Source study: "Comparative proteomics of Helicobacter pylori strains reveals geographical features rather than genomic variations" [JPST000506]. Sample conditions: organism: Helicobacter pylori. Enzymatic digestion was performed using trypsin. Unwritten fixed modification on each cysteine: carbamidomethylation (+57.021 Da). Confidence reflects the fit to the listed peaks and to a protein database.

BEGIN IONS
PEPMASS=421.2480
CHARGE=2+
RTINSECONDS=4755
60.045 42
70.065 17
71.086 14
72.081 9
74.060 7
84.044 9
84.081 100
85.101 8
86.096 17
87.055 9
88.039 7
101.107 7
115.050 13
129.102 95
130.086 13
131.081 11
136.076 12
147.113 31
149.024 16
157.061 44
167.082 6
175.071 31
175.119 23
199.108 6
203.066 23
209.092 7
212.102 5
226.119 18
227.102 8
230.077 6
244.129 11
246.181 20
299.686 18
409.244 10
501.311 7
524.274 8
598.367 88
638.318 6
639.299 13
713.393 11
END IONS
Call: KDPNVLR, probability 95%
Precursor mass error: -0.4 ppm
Explained intensity: 43%
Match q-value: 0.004
From protein: CDP-diacylglycerol pyrophosphatase (cdh, Q48248)
Species: Helicobacter pylori
Observed mass: 840.481 Da
Termini: one end was not made by the enzyme
Order taken from the database: N4-L6
Interpreted peaks: {"70.065": "immonium P", "72.081": "immonium V", "84.081": "immonium K-NH3", "86.096": "immonium L/I", "87.055": "immonium N", "88.039": "immonium D", "101.107": "a1", "175.119": "y1", "226.119": "b2-H2O", "227.102": "b2-NH3", "244.129": "b2", "299.686": "y5 2+", "501.311": "y4", "598.367": "y5", "713.393": "y6"}